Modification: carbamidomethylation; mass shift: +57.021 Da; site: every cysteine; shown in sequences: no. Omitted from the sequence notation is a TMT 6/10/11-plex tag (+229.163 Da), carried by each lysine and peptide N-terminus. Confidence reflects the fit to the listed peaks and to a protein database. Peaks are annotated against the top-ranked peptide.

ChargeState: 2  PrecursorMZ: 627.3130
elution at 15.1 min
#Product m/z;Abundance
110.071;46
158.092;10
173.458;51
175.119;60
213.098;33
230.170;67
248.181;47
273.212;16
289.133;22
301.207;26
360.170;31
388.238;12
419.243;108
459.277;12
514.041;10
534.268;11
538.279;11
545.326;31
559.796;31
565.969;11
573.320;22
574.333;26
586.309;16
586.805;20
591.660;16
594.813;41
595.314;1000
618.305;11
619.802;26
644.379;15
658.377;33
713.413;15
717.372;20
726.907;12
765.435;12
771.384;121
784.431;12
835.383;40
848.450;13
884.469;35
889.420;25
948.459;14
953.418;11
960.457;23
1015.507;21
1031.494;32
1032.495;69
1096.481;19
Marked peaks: 175.119 (y1 +R) | 419.243 (y3 +LM) | 534.268 (y4 +D) | 953.418 (y8) | 301.207 (b1 +A) | 388.238 (b2 +S) | 459.277 (b3 +A) | 573.320 (b4 +N) | 835.383 (b6 +M[Oxidation]D) | 948.459 (b7 +L) | 158.092 (y1-17) | 289.133 (y2-17) | 889.420 (y8-64) | 771.384 (b6-64) | 884.469 (b7-64) | 1015.507 (b8-64) | 273.212 (a1) | 545.326 (a4) | 595.314 (precursor-64(2+)) | 618.305 (precursor-18(2+)) | 230.170 (tag ion)
Match: ASANM[Oxidation]DLMR [99%]
Mods: oxidation on M5
Share of listed intensity explained: 71%
Bond coverage: 8 of 8
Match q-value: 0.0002
Protein match: Cytosol aminopeptidase (LAP3, P28838)
Observed mass: 1252.611 Da

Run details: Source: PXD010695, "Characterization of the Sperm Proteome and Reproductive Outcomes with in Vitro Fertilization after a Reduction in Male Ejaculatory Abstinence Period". Species of origin: Homo sapiens. The sample: material: sperm from semen; clinical group: normal. Proteins were digested with trypsin. Run on Orbitrap Fusion, fragmented with HCD.